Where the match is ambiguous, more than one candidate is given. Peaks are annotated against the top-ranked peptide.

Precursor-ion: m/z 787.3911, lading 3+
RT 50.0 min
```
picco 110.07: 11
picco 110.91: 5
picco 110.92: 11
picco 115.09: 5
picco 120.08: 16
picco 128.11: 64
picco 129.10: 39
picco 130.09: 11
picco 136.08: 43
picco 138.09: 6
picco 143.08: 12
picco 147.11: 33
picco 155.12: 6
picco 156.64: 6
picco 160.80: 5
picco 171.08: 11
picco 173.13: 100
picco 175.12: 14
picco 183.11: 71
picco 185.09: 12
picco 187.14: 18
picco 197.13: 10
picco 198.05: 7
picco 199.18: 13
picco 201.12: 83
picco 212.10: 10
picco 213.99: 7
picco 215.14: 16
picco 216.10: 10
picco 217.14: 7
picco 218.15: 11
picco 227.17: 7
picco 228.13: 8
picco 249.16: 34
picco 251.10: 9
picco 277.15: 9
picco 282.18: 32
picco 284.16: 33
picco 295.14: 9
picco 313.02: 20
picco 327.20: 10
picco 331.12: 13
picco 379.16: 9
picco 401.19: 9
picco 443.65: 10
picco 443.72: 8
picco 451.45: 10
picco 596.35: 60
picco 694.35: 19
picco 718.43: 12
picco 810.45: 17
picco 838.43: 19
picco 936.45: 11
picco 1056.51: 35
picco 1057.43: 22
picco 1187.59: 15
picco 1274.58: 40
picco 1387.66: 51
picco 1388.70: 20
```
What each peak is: 147.11 y1; 218.15 y2; 596.35 y5; 810.45 y7; 1056.51 y9; 1274.58 y11; 1387.66 y12; 694.35 y12²⁺; 201.12 b2; 129.10 y1-H2O; 130.09 y1-NH3; 183.11 b2-H2O; 282.18 b3-H2O; 173.13 a2; 187.14 int(TI-CO); 197.13 int(TI-H2O); 199.18 int(IL-CO); 215.14 int(TI); 216.10 int(TN); 227.17 int(IL); 331.12 int(TND); 110.07 imm H
Peptide call: VTVTNDGATILSMMDVDHQIAK picked at isotope +1
How sure: 0.90
Modifications: none
Molecular formula: C99H167N27O35S2
Calculated mass: 2358.1559 Da
Explained intensity: 57%
Protein: T-complex protein 1 subunit epsilon (CCT5, P48643)
Protein's organism: Homo sapiens

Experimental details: Taxonomy: Homo sapiens. The fragments were produced by HCD.